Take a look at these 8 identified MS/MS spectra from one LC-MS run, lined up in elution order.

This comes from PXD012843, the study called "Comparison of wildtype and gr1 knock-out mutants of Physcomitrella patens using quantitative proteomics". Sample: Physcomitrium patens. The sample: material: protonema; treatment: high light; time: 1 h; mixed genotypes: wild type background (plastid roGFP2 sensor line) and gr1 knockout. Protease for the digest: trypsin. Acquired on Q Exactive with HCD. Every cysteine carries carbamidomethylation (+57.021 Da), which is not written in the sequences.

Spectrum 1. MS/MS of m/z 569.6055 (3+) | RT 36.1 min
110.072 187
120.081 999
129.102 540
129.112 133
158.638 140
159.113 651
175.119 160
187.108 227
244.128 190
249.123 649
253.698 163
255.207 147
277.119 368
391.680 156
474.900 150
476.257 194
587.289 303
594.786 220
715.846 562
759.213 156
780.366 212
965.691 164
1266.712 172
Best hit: FELEKDDKDSSTHR
Probability: 90%
Calculated mass: 1705.7907 Da | Mass error: +2.3 ppm | Intensity explained: 58% | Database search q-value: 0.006 | Precursor neutral mass: 1705.795 Da | Stretches of unproven order: L3-E4, K5-D9, S10-H13
Identified fragments:
175.119 y1
587.289 y5
594.786 y10++
715.846 y12++
780.366 y13++
277.119 b2
249.123 a2
244.128 int KD
110.072 immonium H
120.081 immonium F
129.112 immonium R

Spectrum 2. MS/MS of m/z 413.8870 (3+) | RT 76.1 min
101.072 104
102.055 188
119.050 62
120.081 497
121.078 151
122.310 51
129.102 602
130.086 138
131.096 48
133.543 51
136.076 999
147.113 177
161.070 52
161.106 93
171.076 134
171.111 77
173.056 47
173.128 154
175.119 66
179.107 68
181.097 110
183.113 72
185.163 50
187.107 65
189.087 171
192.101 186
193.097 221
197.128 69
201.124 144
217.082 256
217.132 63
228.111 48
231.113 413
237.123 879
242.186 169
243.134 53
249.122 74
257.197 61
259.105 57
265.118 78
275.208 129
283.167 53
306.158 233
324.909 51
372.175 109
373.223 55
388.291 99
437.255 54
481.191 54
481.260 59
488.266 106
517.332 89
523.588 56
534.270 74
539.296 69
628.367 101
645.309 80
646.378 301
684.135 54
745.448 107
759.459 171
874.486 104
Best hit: TYTDIEELKK
Probability: 99%
Calculated mass: 1238.6394 Da | Mass error: -0.2 ppm | Intensity explained: 48% | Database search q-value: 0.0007 | Precursor neutral mass: 1238.639 Da | Stretches of unproven order: T1-Y2
Identified fragments:
147.113 y1
275.208 y2
388.291 y3
517.332 y4
646.378 y5
759.459 y6
874.486 y7
488.266 y8++
265.118 b2
481.191 b4
129.102 y1-H2O
130.086 y1-NH3
257.197 y2-H2O
628.367 y5-H2O
237.123 a2
372.175 int IEE
102.055 immonium E
136.076 immonium Y

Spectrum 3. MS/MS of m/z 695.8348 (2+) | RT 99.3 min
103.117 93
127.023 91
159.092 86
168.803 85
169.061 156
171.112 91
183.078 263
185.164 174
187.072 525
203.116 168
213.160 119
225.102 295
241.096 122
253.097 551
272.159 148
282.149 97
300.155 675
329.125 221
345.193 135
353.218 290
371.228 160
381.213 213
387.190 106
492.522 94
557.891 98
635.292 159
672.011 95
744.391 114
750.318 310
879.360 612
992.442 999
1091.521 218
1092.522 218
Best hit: EGLVLEDTEEEK
Probability: 99%
Calculated mass: 1389.6511 Da | Mass error: +2.8 ppm | Intensity explained: 62% | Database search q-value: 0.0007 | Precursor neutral mass: 1389.655 Da | Stretches of unproven order: E1-G2, T8-K12
Identified fragments:
635.292 y5
750.318 y6
879.360 y7
992.442 y8
1091.521 y9
187.072 b2
300.155 b3
387.190 y3-H2O
169.061 b2-H2O
282.149 b3-H2O
381.213 b4-H2O
272.159 a3
171.112 int GL
185.164 int LV-CO
213.160 int LV
1092.522 y9 isotope

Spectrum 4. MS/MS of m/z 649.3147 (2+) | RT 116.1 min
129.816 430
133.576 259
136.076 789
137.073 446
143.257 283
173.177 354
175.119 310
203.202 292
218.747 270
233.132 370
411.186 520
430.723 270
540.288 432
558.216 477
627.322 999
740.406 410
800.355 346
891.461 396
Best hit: [Gln->pyro-Glu]-QAEVM[Oxidation]ISGPGPGR
Probability: 90%
Calculated mass: 1296.6132 Da | Mass error: +1.2 ppm | Intensity explained: 41% | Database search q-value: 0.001 | Precursor neutral mass: 1296.615 Da | Stretches of unproven order: Q1-V4, G8-G12
Identified fragments:
175.119 y1
540.288 y6
627.322 y7
740.406 y8
411.186 b4
558.216 b5

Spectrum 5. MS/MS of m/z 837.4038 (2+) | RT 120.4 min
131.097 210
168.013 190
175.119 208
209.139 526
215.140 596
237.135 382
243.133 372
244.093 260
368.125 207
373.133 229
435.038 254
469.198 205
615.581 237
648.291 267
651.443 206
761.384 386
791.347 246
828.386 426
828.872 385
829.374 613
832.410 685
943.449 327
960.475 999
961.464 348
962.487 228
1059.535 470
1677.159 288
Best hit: ELEDQVQALQEESR
Probability: 99%
Calculated mass: 1672.7904 Da | Mass error: +1.6 ppm | Intensity explained: 56% | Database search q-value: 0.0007 | Precursor neutral mass: 1672.793 Da | Stretches of unproven order: E1-L2, E3-Q5, Q10-S13
Identified fragments:
175.119 y1
648.291 y5
761.384 y6
832.410 y7
960.475 y8
1059.535 y9
243.133 b2
943.449 y8-NH3
469.198 b4-H2O
215.140 a2
828.386 precursor-H2O++
244.093 int DQ
373.133 int EDQ

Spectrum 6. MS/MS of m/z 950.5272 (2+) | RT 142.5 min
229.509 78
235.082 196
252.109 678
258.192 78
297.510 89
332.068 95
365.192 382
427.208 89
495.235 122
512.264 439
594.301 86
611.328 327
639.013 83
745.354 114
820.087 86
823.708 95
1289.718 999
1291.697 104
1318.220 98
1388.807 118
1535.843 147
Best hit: NHLFVPGPTNVPEPILR
Probability: 90%
Calculated mass: 1899.0367 Da | Mass error: +1.7 ppm | Intensity explained: 75% | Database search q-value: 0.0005 | Precursor neutral mass: 1899.040 Da | Stretches of unproven order: N1-H2, P6-R17
Identified fragments:
1289.718 y12
1535.843 y14
252.109 b2
365.192 b3
512.264 b4
611.328 b5
235.082 b2-NH3
495.235 b4-NH3
594.301 b5-NH3

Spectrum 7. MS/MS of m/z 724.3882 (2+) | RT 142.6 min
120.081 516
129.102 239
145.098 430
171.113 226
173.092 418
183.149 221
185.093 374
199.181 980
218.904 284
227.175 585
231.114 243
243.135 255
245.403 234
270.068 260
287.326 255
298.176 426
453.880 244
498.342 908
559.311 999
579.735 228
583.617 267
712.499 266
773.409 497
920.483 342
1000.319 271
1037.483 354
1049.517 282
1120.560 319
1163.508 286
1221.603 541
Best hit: LLTAEFVDPSEVK
Probability: 99%
Calculated mass: 1446.7606 Da | Mass error: +0.9 ppm | Intensity explained: 56% | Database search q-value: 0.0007 | Precursor neutral mass: 1446.762 Da | Stretches of unproven order: V7-D8, P9-K13
Identified fragments:
559.311 y5
773.409 y7
920.483 y8
1049.517 y9
1120.560 y10
1221.603 y11
227.175 b2
129.102 y1-H2O
199.181 a2
145.098 int TA-CO
173.092 int TA
185.093 int PS
120.081 immonium F

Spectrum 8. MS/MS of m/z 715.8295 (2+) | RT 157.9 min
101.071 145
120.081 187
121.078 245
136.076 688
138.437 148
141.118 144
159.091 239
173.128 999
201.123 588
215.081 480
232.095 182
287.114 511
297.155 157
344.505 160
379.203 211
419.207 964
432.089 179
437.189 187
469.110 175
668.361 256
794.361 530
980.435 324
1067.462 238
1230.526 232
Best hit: TVYSWGWGDFGR
Probability: 90%
Calculated mass: 1429.6415 Da | Mass error: +2.1 ppm | Intensity explained: 52% | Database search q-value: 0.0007 | Precursor neutral mass: 1429.644 Da | Stretches of unproven order: T1-V2, G6-D9, F10-R12
Identified fragments:
379.203 y3
794.361 y7
980.435 y8
1067.462 y9
1230.526 y10
201.123 b2
173.128 a2
120.081 immonium F
136.076 immonium Y
159.091 immonium W